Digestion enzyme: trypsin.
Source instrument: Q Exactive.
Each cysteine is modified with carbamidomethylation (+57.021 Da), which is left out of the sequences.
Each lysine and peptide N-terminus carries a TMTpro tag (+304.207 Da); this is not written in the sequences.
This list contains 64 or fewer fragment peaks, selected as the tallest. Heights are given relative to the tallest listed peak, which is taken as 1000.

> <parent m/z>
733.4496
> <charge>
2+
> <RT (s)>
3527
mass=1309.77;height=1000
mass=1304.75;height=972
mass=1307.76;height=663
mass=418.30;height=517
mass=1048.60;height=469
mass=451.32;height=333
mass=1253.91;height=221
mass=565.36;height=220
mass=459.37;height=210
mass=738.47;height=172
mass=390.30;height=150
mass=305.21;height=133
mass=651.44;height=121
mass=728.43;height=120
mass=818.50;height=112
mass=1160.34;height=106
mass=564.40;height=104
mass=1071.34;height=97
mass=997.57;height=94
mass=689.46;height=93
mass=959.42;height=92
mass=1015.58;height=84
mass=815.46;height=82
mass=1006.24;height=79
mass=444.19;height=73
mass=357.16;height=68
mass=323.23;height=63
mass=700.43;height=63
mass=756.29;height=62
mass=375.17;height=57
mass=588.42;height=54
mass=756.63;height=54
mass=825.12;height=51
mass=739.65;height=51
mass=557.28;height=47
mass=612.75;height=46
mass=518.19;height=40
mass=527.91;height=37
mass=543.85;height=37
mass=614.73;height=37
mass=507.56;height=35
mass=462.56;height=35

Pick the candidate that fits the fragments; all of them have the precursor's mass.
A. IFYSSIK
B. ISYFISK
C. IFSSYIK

A, peptide IFYSSIK.

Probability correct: 99%
Annotation: 305.21 [tag ion], 390.30 [a1], 418.30 [b1], 451.32 [y1], 564.40 [y2], 565.36 [b2], 651.44 [y3], 700.43 [a3], 728.43 [b3], 738.47 [y4], 815.46 [b4], 997.57 [b6-H2O], 1015.58 [b6], 1048.60 [y6]